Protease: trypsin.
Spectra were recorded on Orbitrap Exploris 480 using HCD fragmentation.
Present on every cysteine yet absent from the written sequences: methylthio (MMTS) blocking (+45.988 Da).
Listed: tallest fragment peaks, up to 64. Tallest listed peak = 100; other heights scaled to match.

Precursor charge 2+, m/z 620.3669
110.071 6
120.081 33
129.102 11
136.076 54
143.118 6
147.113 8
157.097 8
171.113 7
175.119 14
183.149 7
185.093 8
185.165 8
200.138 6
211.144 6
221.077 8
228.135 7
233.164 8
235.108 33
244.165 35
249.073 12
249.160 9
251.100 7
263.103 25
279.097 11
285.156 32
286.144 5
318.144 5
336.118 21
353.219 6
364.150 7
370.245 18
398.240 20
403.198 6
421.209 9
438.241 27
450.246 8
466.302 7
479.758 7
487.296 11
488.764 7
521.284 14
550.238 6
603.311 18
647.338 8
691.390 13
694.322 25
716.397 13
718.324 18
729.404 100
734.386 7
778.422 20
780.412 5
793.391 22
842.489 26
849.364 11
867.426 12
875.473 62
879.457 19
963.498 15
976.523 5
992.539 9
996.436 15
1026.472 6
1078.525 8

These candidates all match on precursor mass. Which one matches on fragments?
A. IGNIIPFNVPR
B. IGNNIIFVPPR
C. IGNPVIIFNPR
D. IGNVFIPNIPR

A
b and y ions matched in the spectrum: 6 for A, 3 for B, 3 for C and 3 for D.

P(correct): 99%
Peaks accounted for: 120.081 = immonium F; 143.118 = a(2); 171.113 = b(2); 175.119 = y(1); 285.156 = b(3); 370.245 = a(4); 398.240 = b(4); 729.404 = y(6); 842.489 = y(7)
Further peaks fit a co-eluting peptide: YDGLVGMFDPK, 2+, precursor 621.30. Ions: 147.113 = y(1); 244.165 = y(2); 279.097 = b(2); 336.118 = b(3); 694.322 = y(6); 793.391 = y(7); 963.498 = y(9); 1078.525 = y(10)